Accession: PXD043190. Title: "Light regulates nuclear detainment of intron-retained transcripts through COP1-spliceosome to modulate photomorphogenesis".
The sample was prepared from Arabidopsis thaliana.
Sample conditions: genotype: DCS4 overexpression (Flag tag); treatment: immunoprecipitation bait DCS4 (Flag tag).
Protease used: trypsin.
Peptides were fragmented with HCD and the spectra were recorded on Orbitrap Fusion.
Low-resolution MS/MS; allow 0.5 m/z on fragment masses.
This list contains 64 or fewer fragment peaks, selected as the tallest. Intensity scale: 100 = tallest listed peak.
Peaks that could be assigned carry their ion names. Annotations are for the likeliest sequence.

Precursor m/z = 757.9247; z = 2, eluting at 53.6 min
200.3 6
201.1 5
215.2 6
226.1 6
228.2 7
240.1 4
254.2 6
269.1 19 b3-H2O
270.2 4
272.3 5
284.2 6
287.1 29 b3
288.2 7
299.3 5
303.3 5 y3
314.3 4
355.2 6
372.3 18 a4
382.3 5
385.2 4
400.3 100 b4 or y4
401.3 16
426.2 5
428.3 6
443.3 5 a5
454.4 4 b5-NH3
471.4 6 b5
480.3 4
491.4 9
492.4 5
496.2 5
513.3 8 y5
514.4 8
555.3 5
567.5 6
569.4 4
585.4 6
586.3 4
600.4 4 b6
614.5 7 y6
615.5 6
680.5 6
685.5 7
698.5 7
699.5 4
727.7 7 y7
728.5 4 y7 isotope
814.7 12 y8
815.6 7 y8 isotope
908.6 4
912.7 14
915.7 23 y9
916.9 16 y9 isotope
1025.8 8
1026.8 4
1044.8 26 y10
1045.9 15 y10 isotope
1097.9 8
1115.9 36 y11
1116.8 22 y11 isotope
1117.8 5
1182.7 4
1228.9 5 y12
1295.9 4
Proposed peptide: ATNIAETSLTIPGVK, confident, 99%
Modified residues: none; Error: -0.2 ppm; Matched intensity: 60%; Backbone bonds with an ion: 9 of 14; Observed mass: 1513.835 Da; Specificity: one end was not made by the enzyme